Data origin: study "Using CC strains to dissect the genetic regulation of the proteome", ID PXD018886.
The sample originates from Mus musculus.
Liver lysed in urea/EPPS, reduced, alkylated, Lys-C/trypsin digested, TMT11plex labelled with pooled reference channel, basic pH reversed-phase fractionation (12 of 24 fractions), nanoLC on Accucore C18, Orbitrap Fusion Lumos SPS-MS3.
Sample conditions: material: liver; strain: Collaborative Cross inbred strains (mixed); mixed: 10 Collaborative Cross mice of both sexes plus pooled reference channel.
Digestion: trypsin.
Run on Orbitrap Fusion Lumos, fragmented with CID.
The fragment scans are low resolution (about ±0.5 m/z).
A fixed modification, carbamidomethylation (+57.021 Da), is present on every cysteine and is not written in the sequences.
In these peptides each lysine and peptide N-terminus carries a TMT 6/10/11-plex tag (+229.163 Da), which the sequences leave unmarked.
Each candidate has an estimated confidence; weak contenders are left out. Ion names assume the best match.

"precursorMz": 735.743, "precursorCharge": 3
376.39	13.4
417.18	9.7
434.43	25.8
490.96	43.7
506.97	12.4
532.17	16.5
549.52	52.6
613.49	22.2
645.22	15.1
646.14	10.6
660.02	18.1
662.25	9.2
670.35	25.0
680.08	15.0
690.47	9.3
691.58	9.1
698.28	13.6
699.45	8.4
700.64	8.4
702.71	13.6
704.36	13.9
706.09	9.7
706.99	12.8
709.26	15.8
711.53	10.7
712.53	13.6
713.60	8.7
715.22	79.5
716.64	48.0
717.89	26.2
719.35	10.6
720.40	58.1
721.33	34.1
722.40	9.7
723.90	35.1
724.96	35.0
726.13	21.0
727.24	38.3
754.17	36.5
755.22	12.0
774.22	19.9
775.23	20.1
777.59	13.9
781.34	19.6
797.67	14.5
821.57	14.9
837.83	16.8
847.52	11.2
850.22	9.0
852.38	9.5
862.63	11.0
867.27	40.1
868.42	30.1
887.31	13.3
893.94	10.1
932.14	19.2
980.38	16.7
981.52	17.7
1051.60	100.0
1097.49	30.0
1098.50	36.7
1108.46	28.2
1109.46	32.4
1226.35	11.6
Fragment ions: 417.18 (y3); 532.17 (y4); 645.22 (y5); 774.22 (y6); 887.31 (y7); 1097.49 (y9); 549.52 (y9 2+); 613.49 (y10 2+); 754.17 (b5); 867.27 (b6); 980.38 (b7); 1108.46 (b8); 660.02 (b10 2+); 716.64 (b11 2+); 837.83 (b13 2+); 781.34 (b12 2+ or y13-H2O 2+); 755.22 (b5 isotope)
Peptide call: PSPDQIIQPLLELDQNR
Confidence: confident
Runners-up: none
Formula: C94[13C]4H162N25[15N]O31
Intensity explained: 29%
From protein: ELKS/Rab6-interacting/CAST family member 1 (Erc1, Q99MI1)
Location: 1008-1024
Species: Mus musculus
Residues the ladder does not order: P1-Q5, P9-L10, Q15-R17